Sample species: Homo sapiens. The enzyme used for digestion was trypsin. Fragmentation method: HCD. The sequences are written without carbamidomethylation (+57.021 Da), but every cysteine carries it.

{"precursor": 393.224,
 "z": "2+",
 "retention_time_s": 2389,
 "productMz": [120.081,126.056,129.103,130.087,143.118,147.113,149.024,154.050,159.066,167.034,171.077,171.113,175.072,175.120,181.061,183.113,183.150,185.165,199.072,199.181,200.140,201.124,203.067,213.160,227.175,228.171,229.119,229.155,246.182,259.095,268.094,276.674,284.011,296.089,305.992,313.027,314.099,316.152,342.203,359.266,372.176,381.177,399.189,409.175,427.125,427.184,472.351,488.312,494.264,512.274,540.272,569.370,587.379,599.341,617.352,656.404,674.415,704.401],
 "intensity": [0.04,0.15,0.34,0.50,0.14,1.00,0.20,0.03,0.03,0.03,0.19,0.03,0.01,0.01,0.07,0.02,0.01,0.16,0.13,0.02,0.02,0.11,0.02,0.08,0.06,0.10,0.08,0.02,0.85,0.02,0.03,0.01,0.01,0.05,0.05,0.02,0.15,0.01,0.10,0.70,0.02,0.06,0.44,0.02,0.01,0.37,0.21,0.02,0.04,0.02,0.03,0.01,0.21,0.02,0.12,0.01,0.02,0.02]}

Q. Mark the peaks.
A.
147.113,y1 +K
246.182,y2 +V
359.266,y3 +L
472.351,y4 +L
587.379,y5 +D
674.415,y6 +S
199.072,b2 +[Gln->pyro-Glu]-QS
314.099,b3 +D
427.184,b4 +L
540.272,b5 +L
129.103,y1-H2O
130.087,y1-NH3
228.171,y2-H2O
229.155,y2-NH3
569.370,y5-H2O
656.404,y6-H2O
181.061,b2-H2O
296.089,b3-H2O
409.175,b4-H2O
171.077,a2
399.189,a4
512.274,a5
175.072,int(SD-CO)
185.165,int(LV-CO)
199.181,int(LL-CO)
201.124,int(DL-CO)
203.067,int(SD)
213.160,int(LV)
227.175,int(LL)
229.119,int(DL)
316.152,int(SDL)
342.203,int(DLL)

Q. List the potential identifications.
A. [Gln->pyro-Glu]-QSDLLVK
Reliability: very strong, 99%

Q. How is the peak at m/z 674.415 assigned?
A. The peak at m/z 674.415 is y6: the last 6 residues (SDLLVK), charge 1+.

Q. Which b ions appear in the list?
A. b2, b3, b4 and b5.

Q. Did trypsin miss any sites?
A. None were missed.